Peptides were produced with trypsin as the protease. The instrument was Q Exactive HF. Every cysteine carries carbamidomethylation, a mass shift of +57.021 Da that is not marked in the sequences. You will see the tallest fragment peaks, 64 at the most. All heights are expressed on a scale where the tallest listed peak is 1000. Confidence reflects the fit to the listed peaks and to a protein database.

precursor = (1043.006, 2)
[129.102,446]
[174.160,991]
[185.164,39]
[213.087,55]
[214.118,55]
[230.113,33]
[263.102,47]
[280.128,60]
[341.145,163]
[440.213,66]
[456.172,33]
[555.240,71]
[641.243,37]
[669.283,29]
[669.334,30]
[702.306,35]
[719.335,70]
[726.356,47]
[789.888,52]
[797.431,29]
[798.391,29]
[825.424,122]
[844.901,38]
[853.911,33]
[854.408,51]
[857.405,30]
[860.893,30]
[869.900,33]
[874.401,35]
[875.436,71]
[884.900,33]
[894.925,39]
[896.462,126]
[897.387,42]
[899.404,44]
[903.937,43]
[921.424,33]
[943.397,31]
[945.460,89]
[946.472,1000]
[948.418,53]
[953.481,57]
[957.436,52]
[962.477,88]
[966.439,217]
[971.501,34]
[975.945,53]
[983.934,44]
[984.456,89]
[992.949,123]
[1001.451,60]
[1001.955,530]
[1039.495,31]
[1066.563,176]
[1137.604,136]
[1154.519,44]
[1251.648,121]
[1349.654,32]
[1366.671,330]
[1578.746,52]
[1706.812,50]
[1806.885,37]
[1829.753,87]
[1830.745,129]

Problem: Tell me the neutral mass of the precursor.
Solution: 2083.997 Da, calculated as (m/z − 1.00728) × 2.

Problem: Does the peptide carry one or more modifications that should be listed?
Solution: No reportable modification.

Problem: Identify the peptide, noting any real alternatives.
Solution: VIDGFHGVAGLANDPDQVNF - very strong

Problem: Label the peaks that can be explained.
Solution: 280.128 y2 | 719.335 y6 | 669.334 b6 | 726.356 b7 | 825.424 b8 | 896.462 b9 | 953.481 b10 | 1066.563 b11 | 1137.604 b12 | 1251.648 b13 | 1366.671 b14 | 1578.746 b16 | 789.888 b16^2 | 1706.812 b17 | 853.911 b17^2 | 263.102 y2-NH3 | 702.306 y6-NH3 | 984.456 y19-H2O^2 | 1349.654 b14-NH3 | 844.901 b17-H2O^2 | 894.925 b18-NH3^2 | 185.164 a2 | 797.431 a8 | 341.145 int. PDQ | 440.213 int. PDQV | 456.172 int. DPDQ | 854.408 b17^2 isotope

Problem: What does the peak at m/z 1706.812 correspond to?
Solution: Ion b17 is the peak at m/z 1706.812: the first 17 residues (VIDGFHGVAGLANDPDQ), charge 1+.